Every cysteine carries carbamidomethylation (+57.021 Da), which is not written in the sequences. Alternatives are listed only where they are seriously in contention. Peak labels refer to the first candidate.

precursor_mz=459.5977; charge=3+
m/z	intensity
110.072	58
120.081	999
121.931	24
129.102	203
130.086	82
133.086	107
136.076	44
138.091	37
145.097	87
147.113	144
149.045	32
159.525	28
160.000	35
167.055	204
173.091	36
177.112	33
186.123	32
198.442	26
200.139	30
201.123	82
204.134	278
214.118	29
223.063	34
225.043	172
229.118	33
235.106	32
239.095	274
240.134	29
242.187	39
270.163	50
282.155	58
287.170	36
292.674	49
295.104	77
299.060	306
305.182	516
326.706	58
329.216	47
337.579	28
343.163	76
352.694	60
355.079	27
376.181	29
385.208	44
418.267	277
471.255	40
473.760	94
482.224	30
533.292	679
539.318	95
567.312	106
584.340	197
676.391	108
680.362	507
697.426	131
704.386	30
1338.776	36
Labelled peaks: 147.11: y1 +K | 204.13: y2 +G | 305.18: y3 +T | 418.27: y4 +I | 533.29: y5 +D | 680.36: y6 +F | 242.19: b2 +IK | 584.34: b5 +EVN | 292.67: b5(2+) | 697.43: b6 +I | 129.10: y1-H2O | 130.09: y1-NH3 | 186.12: y2-H2O | 287.17: y3-H2O | 201.12: y4-NH3(2+) | 177.11: b3-H2O(2+) | 567.31: b5-NH3 | 471.26: b8-H2O(2+) | 214.12: VN internal | 229.12: EV internal | 343.16: EVN internal | 120.08: imm. F
Call: IKEVNIFDITGK [99%]
Modified residues: none | Chemical formula: C63H105N15O19 | Calculated monoisotopic mass: 1375.7711 Da | Explained intensity: 65% | Bond coverage: 8 of 11 | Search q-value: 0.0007 | Measured neutral mass: 1375.771 Da

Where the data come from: This one is from Flavobacterium johnsoniae. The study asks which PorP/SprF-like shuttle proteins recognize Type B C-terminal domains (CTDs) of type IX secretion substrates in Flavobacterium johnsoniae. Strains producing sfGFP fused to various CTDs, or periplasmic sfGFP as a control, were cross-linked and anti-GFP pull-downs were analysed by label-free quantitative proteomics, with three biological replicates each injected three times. The sample was digested using trypsin. Acquisition instrument: Q Exactive Plus. Fragment peaks have been charge-reduced to 1+ wherever their charge could be determined.